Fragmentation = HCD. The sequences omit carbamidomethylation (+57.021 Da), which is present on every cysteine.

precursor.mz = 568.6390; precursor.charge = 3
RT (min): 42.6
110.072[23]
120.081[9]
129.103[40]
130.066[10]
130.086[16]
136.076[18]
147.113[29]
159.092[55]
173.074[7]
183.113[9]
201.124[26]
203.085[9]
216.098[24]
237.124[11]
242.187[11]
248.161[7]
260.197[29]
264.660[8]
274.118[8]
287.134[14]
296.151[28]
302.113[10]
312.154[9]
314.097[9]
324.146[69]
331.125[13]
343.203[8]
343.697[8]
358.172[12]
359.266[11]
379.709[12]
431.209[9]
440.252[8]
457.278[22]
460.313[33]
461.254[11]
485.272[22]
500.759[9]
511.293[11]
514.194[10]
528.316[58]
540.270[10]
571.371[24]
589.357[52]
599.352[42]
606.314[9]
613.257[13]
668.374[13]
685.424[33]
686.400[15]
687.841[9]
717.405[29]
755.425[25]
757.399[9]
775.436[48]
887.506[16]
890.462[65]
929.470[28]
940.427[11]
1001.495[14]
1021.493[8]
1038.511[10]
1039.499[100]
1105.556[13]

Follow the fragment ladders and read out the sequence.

For precursor m/z 568.6390 and charge 3+: neutral mass 1702.895 Da.

Stepping through the y ions from the C-terminus, beginning from water plus a proton (19.018):
y1 147.113: +128.095 = K
y2 260.197: +113.084 = L/I
y3 359.266: +99.069 = V
y4 460.313: +101.047 = T
y5 589.357: +129.044 = E
y6 775.436: +186.079 = W
y7 890.462: +115.026 = D
y9 1105.556: +215.094 = possibly N + T, or Q + S
Going from the last y ion to the whole peptide (MH+): 598.35 = a gap of unknown composition

b series, N-terminal residue first, counted from a proton (1.007):
b2 242.187: +241.180 = possibly K + L/I
b4 457.278: +215.091 = possibly N + T, or Q + S
b5 528.316: +71.038 = A
b6 599.352: +71.036 = A
b? 929.470: +330.118 = a gap of unknown composition

So far the sequence reads [gap 241.180][gap 215.091]AA[gap 215.094]DWETVLK, with masses in place of the unread parts. Any L could be I.

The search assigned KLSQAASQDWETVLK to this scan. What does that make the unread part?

Gap 241.180 -> KL (241.179)
Gap 215.091 -> SQ (215.091)
Gap 215.094 -> SQ (215.091)
Calculated mass 1702.889 Da; observed 1702.895 Da.

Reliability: secure
Assignments: [(129.10, "y1-H2O"), (130.09, "y1-NH3"), (147.11, "y1"), (159.09, "Imm-W"), (183.11, "internal LS-H2O"), (201.12, "internal LS"), (216.10, "internal SQ"), (242.19, "b2"), (260.20, "y2"), (264.66, "b5²⁺"), (274.12, "internal DW-CO"), (287.13, "internal SQA"), (302.11, "internal DW"), (331.13, "internal SQD"), (343.70, "b7²⁺"), (358.17, "internal SQAA"), (359.27, "y3"), (379.71, "y6-NH3²⁺"), (440.25, "b4-NH3"), (457.28, "b4"), (460.31, "y4"), (500.76, "y8-H2O²⁺"), (511.29, "b5-NH3"), (528.32, "b5"), (589.36, "y5"), (599.35, "b6"), (668.37, "b7-H2O"), (775.44, "y6"), (890.46, "y7"), (929.47, "b9"), (1001.50, "y8-NH3"), (1105.56, "y9")]